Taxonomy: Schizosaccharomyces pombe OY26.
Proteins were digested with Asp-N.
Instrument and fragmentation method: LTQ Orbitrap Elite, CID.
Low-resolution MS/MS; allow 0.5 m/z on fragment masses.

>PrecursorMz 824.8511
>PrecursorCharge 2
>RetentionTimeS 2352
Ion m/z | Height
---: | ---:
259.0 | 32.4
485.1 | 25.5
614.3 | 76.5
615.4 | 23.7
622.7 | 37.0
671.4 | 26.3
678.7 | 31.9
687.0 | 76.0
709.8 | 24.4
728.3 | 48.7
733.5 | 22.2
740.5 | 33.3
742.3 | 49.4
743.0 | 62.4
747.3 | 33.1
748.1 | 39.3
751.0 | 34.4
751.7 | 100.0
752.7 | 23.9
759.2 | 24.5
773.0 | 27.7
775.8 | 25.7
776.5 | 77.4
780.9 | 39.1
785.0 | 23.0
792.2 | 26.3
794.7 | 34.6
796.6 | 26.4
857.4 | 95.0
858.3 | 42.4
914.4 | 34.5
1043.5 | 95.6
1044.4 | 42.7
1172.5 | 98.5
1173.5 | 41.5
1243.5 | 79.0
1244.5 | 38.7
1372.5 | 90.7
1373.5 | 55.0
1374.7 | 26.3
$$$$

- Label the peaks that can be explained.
  792.2 -> y7, 485.1 -> b4, 614.3 -> b5, 671.4 -> b6, 728.3 -> b7, 857.4 -> b8, 914.4 -> b9, 1043.5 -> b10, 1172.5 -> b11, 1243.5 -> b12, 1372.5 -> b13, 687.0 -> b13++, 759.2 -> y14-H2O++, 615.4 -> b5 iso1, 858.3 -> b8 iso1, 1044.4 -> b10 iso1, 1173.5 -> b11 iso1, 1244.5 -> b12 iso1, 1373.5 -> b13 iso1

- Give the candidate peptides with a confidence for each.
  LRSQEGGEGEEAEEE, 99%

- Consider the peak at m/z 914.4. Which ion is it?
  Ion b9 is the peak at m/z 914.4: the first 9 residues (LRSQEGGEG), charge 1+.

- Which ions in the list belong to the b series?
  b4, b5, b6, b7, b8, b9, b10, b11, b12 and b13.